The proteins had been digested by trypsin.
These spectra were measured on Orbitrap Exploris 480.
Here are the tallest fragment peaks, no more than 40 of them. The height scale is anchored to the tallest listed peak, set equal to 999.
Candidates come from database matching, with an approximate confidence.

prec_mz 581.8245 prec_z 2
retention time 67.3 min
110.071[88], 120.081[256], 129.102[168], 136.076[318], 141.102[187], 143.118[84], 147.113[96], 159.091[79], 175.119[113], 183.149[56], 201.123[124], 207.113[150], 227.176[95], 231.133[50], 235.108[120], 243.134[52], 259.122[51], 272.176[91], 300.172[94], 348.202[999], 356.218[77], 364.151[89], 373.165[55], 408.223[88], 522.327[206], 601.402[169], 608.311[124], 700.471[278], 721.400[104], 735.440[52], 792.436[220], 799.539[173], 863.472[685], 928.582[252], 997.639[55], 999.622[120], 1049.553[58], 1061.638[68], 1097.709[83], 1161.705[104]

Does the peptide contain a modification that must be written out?
The answer is no.

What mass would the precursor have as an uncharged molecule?
Computed: 1161.634 Da. Method: (m/z − 1.00728) × 2.

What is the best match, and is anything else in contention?
LWAAIFNATR 99%

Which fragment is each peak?
m/z 863.472: y8
m/z 120.081: imm(F)
m/z 792.436: y7
m/z 608.311: y5
m/z 175.119: y1
m/z 721.400: y6
m/z 300.172: b2
m/z 272.176: a2
m/z 159.091: imm(W)
m/z 1049.553: y9

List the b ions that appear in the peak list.
b2.

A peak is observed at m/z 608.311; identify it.
m/z 608.311, ion y5, the last 5 residues (FNATR), charge 1+.

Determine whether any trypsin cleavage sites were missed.
It has none.

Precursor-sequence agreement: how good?
m/z calculated: 581.8220. Resulting error: +4.3 ppm.